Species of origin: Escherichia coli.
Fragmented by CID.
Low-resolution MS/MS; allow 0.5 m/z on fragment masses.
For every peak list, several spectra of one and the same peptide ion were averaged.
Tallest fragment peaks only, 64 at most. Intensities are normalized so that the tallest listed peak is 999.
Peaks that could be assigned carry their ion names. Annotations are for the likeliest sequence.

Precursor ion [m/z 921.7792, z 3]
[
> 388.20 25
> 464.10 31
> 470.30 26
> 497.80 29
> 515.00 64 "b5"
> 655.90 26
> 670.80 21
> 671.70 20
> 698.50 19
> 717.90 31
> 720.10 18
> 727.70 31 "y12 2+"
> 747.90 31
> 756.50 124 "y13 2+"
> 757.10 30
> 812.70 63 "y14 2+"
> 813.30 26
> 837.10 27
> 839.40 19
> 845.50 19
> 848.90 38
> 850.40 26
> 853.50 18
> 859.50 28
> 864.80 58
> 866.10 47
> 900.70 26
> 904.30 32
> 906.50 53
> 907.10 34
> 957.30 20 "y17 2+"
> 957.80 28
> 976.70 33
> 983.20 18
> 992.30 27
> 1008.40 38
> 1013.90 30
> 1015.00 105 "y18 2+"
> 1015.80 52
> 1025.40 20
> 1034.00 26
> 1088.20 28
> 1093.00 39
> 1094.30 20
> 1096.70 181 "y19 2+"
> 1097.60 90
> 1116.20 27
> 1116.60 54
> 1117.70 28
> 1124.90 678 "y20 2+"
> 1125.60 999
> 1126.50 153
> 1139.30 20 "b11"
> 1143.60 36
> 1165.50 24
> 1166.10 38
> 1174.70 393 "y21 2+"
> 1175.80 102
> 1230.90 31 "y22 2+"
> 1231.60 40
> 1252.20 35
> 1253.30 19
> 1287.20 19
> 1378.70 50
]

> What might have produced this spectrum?
GMNLVGYDAM(+15.99)AIGNHEFDNPLTVLR, probability 99%

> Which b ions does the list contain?
b5 and b11.

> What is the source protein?
Protein UshA (ushA, P07024), residues 103 to 127.

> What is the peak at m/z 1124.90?
m/z 1124.90 is due to y20 2+, that is, the last 20 residues (GYDAMAIGNHEFDNPLTVLR), charge 2+.